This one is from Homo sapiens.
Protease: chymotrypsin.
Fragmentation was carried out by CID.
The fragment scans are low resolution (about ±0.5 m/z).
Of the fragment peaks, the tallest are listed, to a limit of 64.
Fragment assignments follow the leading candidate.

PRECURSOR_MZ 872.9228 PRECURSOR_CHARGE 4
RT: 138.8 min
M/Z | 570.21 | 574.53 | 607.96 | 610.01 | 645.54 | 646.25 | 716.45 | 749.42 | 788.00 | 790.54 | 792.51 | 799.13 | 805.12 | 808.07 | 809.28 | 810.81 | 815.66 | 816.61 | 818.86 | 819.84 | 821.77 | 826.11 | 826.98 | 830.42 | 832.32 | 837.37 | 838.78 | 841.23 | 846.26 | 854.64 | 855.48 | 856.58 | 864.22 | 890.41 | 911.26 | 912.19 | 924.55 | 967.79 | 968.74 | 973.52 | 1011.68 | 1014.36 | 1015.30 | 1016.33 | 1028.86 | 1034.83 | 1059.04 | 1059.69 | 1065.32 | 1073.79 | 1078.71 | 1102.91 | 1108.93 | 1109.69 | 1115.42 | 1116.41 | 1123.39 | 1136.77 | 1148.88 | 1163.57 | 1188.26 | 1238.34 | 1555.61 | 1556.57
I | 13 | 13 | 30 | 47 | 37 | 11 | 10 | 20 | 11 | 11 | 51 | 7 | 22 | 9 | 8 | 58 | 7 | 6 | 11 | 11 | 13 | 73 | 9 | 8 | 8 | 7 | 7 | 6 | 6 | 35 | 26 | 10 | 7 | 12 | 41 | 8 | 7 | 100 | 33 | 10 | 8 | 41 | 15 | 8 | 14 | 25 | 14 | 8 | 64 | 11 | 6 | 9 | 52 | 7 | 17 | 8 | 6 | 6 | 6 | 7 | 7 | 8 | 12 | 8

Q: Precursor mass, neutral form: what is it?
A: Evaluating 4 × (m/z − 1.00728) gives 3487.662 Da.

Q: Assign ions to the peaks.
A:
  570.21 b(17)^3+
  574.53 b(11)^2+
  607.96 b(18)^3+
  610.01 b(12)^2+
  645.54 b(19)^3+
  716.45 b(21)^3+
  749.42 b(22)^3+
  792.51 b(23)^3+
  805.12 b(16)^2+
  826.11 b(24)^3+
  830.42 y(6)
  854.64 b(17)^2+
  911.26 b(18)^2+
  967.79 b(19)^2+
  973.52 b(28)^3+
  1011.68 b(29)^3+
  1014.36 y(8)
  1015.30 y(8) 13C
  1073.79 b(21)^2+
  1078.71 y(19)-H2O^2+
  1108.93 b(31)^3+
  1115.42 y(9)
  1116.41 y(9) 13C
  1123.39 b(22)^2+
  1238.34 b(24)^2+
  1555.61 y(13)
  1556.57 y(13) 13C

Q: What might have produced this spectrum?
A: KKC(cam)SGTEASVVAPPPVVLLPDVETPSEEDC(cam)MF, 0.99

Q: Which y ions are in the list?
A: y6, y8, y9 and y13.

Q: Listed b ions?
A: b11, b12, b16, b17, b18, b19, b21, b22, b23, b24, b28, b29 and b31.